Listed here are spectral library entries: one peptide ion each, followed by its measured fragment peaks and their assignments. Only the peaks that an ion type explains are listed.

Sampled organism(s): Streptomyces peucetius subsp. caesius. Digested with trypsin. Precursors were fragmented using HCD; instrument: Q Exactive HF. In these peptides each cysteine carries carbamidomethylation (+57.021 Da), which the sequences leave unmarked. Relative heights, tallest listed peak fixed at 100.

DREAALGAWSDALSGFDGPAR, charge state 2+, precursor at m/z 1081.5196
158.0929 : 2 [y1-NH3]
169.0971 : 3 [internal-PA]
175.1190 : 12 [y1]
201.1232 : 2 [internal-LS]
255.1078 : 2 [b2-NH3]
272.1347 : 2 [b2]
326.1795 : 2 [y3-NH3]
343.2107 : 2 [y3]
383.2020 : 5 [y4-NH3]
384.1482 : 3 [b3-NH3]
400.2304 : 100 [y4]
455.1896 : 4 [b4-NH3]
472.2126 : 2 [b4]
498.2265 : 2 [y5-NH3]
526.2242 : 2 [b5-NH3]
719.3400 : 2 [y7]
806.3796 : 4 [y8]
973.4811 : 3 [y10-NH3]
990.4989 : 25 [y10]
1024.0015 : 25 [y20++]
1057.5129 : 3 [b10]
1058.5127 : 3 [b10 13C]
1072.5121 : 7 [precursor-H2O++]
1073.0096 : 13 [precursor-NH3++]
1172.5319 : 24 [b11]
1243.5693 : 3 [b12]
1378.6301 : 4 [y13]
1449.6798 : 3 [y14]
1506.6942 : 7 [y15]
1619.7675 : 3 [y16]
1647.7600 : 7 [b16]
1690.8228 : 4 [y17]
1745.7493 : 3 [b17-NH3]
1762.8131 : 45 [b17]
ID confidence: 99%

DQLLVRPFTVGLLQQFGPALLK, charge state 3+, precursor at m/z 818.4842
169.0978 : 12 [internal-PA]
173.1285 : 11 [internal-TV-CO]
185.1283 : 11 [internal-AL]
201.1233 : 18 [internal-TV]
226.1189 : 27 [internal-GPA]
227.0657 : 18 [b2-NH3]
242.1503 : 30 [internal-QL]
244.0926 : 100 [b2]
257.1245 : 15 [internal-QQ]
260.1963 : 38 [y2]
282.1817 : 18 [internal-PAL]
339.2025 : 14 [internal-GPAL]
357.1773 : 57 [b3]
373.2820 : 16 [y3]
470.2593 : 20 [b4]
541.3700 : 34 [y5]
598.3923 : 81 [y6]
613.8495 : 19 [b11++]
725.4347 : 23 [b6]
745.4612 : 72 [y7]
856.4899 : 30 [y8-NH3]
873.5186 : 24 [y8]
983.5795 : 27 [y18-H2O++]
984.5577 : 48 [y9-NH3]
1001.5848 : 36 [y9]
1070.5928 : 16 [b9]
1071.5927 : 20 [b9 13C]
1114.6553 : 30 [y10]
1141.6694 : 19 [a10]
1169.6625 : 13 [b10]
1226.6915 : 75 [b11]
1339.7792 : 47 [b12]
1452.8492 : 29 [b13]
1580.9044 : 15 [b14]
ID confidence: 99%

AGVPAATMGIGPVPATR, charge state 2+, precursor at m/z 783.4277
141.1028 : 22 [internal-PA-CO]
155.0814 : 12 [internal-GP]
158.0925 : 12 [y1-NH3]
169.0975 : 44 [internal-PA]
175.1192 : 47 [y1]
197.1287 : 8 [internal-VP]
228.1351 : 8 [b3]
240.1348 : 41 [internal-PAA]
341.1810 : 17 [internal-PAAT]
396.2262 : 10 [b5]
427.2282 : 9 [y4-NH3]
444.2573 : 41 [y4]
529.2457 : 9 [internal-PAATMG]
640.3809 : 32 [y6]
660.8538 : 10 [y14-H2O++]
661.3513 : 17 [y14-NH3++]
669.8644 : 10 [y14++]
697.4005 : 100 [y7]
774.4304 : 9 [precursor-H2O++]
810.4822 : 14 [y8]
867.5072 : 68 [y9]
998.5479 : 31 [y10]
1099.5950 : 35 [y11]
1170.6283 : 25 [y12]
1241.6788 : 18 [y13]
1338.7150 : 26 [y14]
ID confidence: 99%

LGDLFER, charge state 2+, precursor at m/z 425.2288
84.0451 : 7 [immonium E-H2O]
86.0970 : 75 [immonium L/I]
88.0401 : 4 [immonium D]
102.0554 : 15 [immonium E]
112.0873 : 5 [immonium R-NH3]
120.0811 : 72 [immonium F]
143.1180 : 100 [a2]
158.0927 : 6 [y1-NH3]
171.1132 : 4 [b2]
175.1192 : 34 [y1]
233.1650 : 11 [internal-LF-CO]
258.1485 : 4 [a3]
261.1590 : 4 [internal-LF]
286.1404 : 6 [b3]
434.2033 : 4 [y3-NH3]
451.2315 : 12 [y3]
564.3143 : 17 [y4]
679.3450 : 15 [y5]
ID confidence: 90%

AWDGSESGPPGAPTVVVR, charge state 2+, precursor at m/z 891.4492
145.0612 : 3 [internal-GS]
155.0818 : 3 [internal-GP]
159.0919 : 19 [immonium W]
175.1192 : 24 [y1]
199.0716 : 7 [internal-SE-H2O]
217.0825 : 3 [internal-SE]
230.1296 : 15 [a2]
242.0777 : 6 [internal-DGS-H2O]
258.1242 : 21 [b2]
260.0875 : 5 [internal-DGS]
274.1873 : 10 [y2]
302.1148 : 9 [internal-WD]
323.1713 : 5 [internal-PPGA]
359.1330 : 5 [internal-WDG]
373.1502 : 7 [b3]
373.2563 : 15 [y3]
430.1704 : 7 [b4]
448.2719 : 6 [y9++]
472.3251 : 4 [y4]
496.7988 : 35 [y10++]
499.1914 : 3 [b5-H2O]
517.2051 : 4 [b5]
628.2361 : 5 [b6-H2O]
670.4256 : 52 [y6]
715.2708 : 3 [b7-H2O]
741.4643 : 8 [y7]
772.2896 : 3 [b8-H2O]
790.3047 : 4 [b8]
798.4830 : 13 [y8]
895.5385 : 39 [y9]
974.5734 : 4 [y10-H2O]
975.5627 : 3 [y10-NH3]
992.5917 : 100 [y10]
1032.5884 : 3 [y11-NH3]
1049.6129 : 67 [y11]
1118.6282 : 3 [y12-H2O]
1136.6447 : 65 [y12]
1265.6876 : 22 [y13]
1352.7201 : 6 [y14]
1409.7317 : 10 [y15]
1524.7698 : 11 [y16]
ID confidence: 99%